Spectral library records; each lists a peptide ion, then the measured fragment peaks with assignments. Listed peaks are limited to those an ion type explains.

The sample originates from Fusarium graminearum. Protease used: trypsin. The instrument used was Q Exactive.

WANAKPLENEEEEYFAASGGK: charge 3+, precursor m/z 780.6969
183.150 / 12.9 (internal PL-CO); 186.088 / 12.9 (internal AN); 200.140 / 10.2 (internal AK); 204.135 / 13.8 (y2+); 211.145 / 10.5 (internal PL)
230.130 / 43.9 (a2+); 241.081 / 11.2 (internal EE-H2O); 244.093 / 12.9 (internal EN); 258.124 / 39.4 (b2+); 259.093 / 18.5 (internal EE)
261.156 / 38.3 (y3+); 340.188 / 20.4 (internal PLE); 348.189 / 77.8 (y4+); 355.141 / 11.9 (b3-NH3+); 370.124 / 8.5 (internal EEE-H2O)
372.167 / 21.7 (b3+); 388.136 / 7.7 (internal EEE); 419.226 / 63.8 (y5+); 426.177 / 9.6 (b4-NH3+); 443.205 / 21.7 (b4+)
454.233 / 10.5 (internal PLEN); 490.263 / 87.6 (y6+); 554.275 / 12.1 (b5-NH3+); 568.771 / 8.3 (b10-NH3++); 571.301 / 7.7 (b5+)
583.274 / 19.2 (internal PLENE); 637.333 / 100.0 (y7+); 712.312 / 15.7 (internal PLENEE); 800.396 / 85.7 (y8+); 893.455 / 7.6 (b8-NH3+)
910.481 / 18.3 (b8+); 929.440 / 54.8 (y9+); 1007.496 / 8.9 (b9-NH3+); 1024.523 / 12.8 (b9+); 1040.471 / 13.7 (b18++)
1058.482 / 65.5 (y10+); 1153.568 / 10.9 (b10+); 1169.523 / 8.4 (y11-H2O+); 1170.522 / 10.2 (y11-H2O+ 13C); 1187.528 / 31.4 (y11+)
1282.613 / 8.6 (b11+); 1316.566 / 7.8 (y12+); 1317.574 / 8.7 (y12+ 13C); 1430.608 / 8.6 (y13+); 1752.771 / 11.2 (y16-NH3+)
1769.787 / 24.4 (y16+); 1770.799 / 29.9 (y16+ 13C)
Certainty: 99%

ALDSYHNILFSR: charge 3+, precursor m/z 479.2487
110.072 / 77.5 (H immonium); 112.087 / 3.7 (R-NH3 immonium); 120.081 / 17.9 (F immonium); 136.076 / 45.1 (Y immonium); 157.134 / 100.0 (a2+)
158.093 / 5.0 (y1-NH3+); 175.071 / 2.9 (internal DS-CO); 175.120 / 21.1 (y1+); 185.129 / 19.4 (b2+); 201.123 / 4.2 (internal LD-CO)
203.067 / 4.9 (internal DS); 228.135 / 3.5 (internal NI); 229.118 / 5.1 (internal LD); 235.108 / 4.6 (internal FS); 245.125 / 6.4 (y2-NH3+)
252.110 / 12.2 (internal HN); 262.151 / 8.6 (y2+); 273.137 / 4.1 (internal YH-CO); 301.130 / 6.5 (internal YH); 341.221 / 3.1 (internal NIL)
392.194 / 6.6 (y3-NH3+); 409.221 / 20.4 (y3+); 435.240 / 2.7 (y7-NH3++); 443.750 / 34.2 (y7++); 503.189 / 4.8 (internal DSYH)
516.772 / 3.7 (y8-NH3++); 522.304 / 31.9 (y4+); 525.280 / 6.0 (y8++); 568.797 / 8.8 (y9++); 617.312 / 6.0 (y10-H2O++)
617.801 / 9.9 (y10-NH3++); 626.310 / 28.1 (y10++); 635.390 / 28.9 (y5+); 682.848 / 3.6 (y11++); 732.407 / 7.7 (y6-NH3+)
749.431 / 76.3 (y6+); 886.493 / 28.9 (y7+); 1049.549 / 5.2 (y8+)
Certainty: 99%

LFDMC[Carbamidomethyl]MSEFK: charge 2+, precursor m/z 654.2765
102.056 / 1.9 (E immonium); 104.054 / 6.8 (M immonium); 120.081 / 100.0 (F immonium); 129.103 / 12.2 (y1-H2O+); 130.087 / 4.7 (y1-NH3+)
133.044 / 6.7 (C(cam) immonium); 147.113 / 10.9 (y1+); 219.081 / 3.7 (internal MS); 233.166 / 67.1 (a2+); 235.108 / 4.5 (internal FD-CO)
247.074 / 2.0 (internal DM); 261.160 / 15.5 (b2+); 263.103 / 7.4 (internal FD); 264.082 / 2.1 (internal MC[Carbamidomethyl]-CO); 276.171 / 2.9 (y2-H2O+)
292.079 / 7.8 (internal MC[Carbamidomethyl]); 294.182 / 20.2 (y2+); 330.114 / 1.5 (internal MSE-H2O); 348.122 / 1.7 (internal MSE); 361.101 / 3.5 (internal C[Carbamidomethyl]MS-H2O)
364.154 / 1.4 (internal SEF); 376.188 / 20.2 (b3+); 379.111 / 4.9 (internal C[Carbamidomethyl]MS); 405.215 / 6.5 (y3-H2O+); 407.106 / 13.4 (internal DMC[Carbamidomethyl])
423.226 / 7.0 (y3+); 492.249 / 2.2 (y4-H2O+); 508.158 / 3.2 (internal C[Carbamidomethyl]MSE); 510.257 / 15.9 (y4+); 538.146 / 1.8 (internal DMC[Carbamidomethyl]M)
554.179 / 2.1 (internal FDMC[Carbamidomethyl]); 623.288 / 1.8 (y5-H2O+); 641.301 / 12.2 (y5+); 801.329 / 19.1 (y6+); 932.370 / 22.1 (y7+)
1030.366 / 1.6 (y8-NH3+); 1047.397 / 50.3 (y8+); 1194.469 / 14.5 (y9+)
Certainty: 99%

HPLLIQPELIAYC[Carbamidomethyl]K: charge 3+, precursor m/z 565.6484
129.102 / 12.6 (y1-H2O+); 133.043 / 13.5 (C(cam) immonium); 136.076 / 19.2 (Y immonium); 147.113 / 11.4 (y1+); 183.150 / 8.7 (internal PL-CO)
199.108 / 39.0 (internal PE-CO); 199.181 / 13.0 (internal LL-CO); 211.145 / 13.3 (internal PL); 227.103 / 65.2 (internal PE); 227.176 / 11.9 (internal LL)
235.120 / 47.0 (b2+); 289.133 / 11.9 (y2-H2O+); 290.117 / 8.9 (y2-NH3+); 298.213 / 7.9 (internal LIA); 307.144 / 79.5 (y2+)
324.102 / 11.1 (internal YC[Carbamidomethyl]); 324.229 / 22.3 (internal PLL); 330.193 / 58.7 (b3-H2O+); 340.188 / 39.2 (internal PEL); 348.202 / 18.9 (b3+)
351.720 / 8.1 (b6++); 437.312 / 8.9 (internal PLLI); 443.278 / 15.3 (b4-H2O+); 453.273 / 8.1 (internal PELI); 461.288 / 100.0 (b4+)
470.208 / 46.4 (y3+); 497.255 / 14.1 (y8++); 524.310 / 9.2 (internal PELIA); 541.245 / 78.9 (y4+); 546.377 / 16.1 (a5+)
556.362 / 31.5 (b5-H2O+); 574.372 / 67.7 (b5+); 654.330 / 51.5 (y5+); 684.425 / 29.5 (b6-H2O+); 687.375 / 7.6 (internal PELIAY)
702.432 / 59.7 (b6+); 767.414 / 54.2 (y6+); 878.445 / 8.5 (y7-H2O+); 896.462 / 18.5 (y7+); 910.517 / 9.4 (b8-H2O+)
911.509 / 11.7 (b8-NH3+); 928.528 / 18.5 (b8+); 993.512 / 48.9 (y8+)
Certainty: 99%

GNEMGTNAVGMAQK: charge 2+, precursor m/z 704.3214
102.056 / 11.9 (E immonium); 104.054 / 10.1 (M immonium); 129.103 / 13.2 (y1-H2O+); 130.087 / 11.1 (y1-NH3+); 147.113 / 22.5 (y1+)
155.046 / 35.4 (b2-NH3+); 172.072 / 100.0 (b2+); 189.070 / 6.0 (internal MG); 200.104 / 7.5 (internal AQ); 244.093 / 4.7 (internal NE)
257.161 / 8.4 (y2-H2O+); 258.146 / 18.1 (y2-NH3+); 273.120 / 9.7 (a3+); 275.172 / 18.8 (y2+); 283.105 / 6.3 (b3-H2O+)
284.088 / 48.6 (b3-NH3+); 301.115 / 82.3 (b3+); 329.180 / 4.9 (y3-NH3+); 344.157 / 9.3 (internal GTNA); 346.209 / 38.8 (y3+)
415.128 / 8.3 (b4-NH3+); 477.251 / 9.9 (y4+); 534.273 / 85.4 (y5+); 633.342 / 47.4 (y6+); 818.423 / 27.2 (y8+)
919.469 / 22.2 (y9+); 959.463 / 12.8 (y10-NH3+); 976.491 / 66.9 (y10+); 1089.521 / 8.2 (y11-H2O+); 1107.534 / 35.0 (y11+)
Certainty: 99%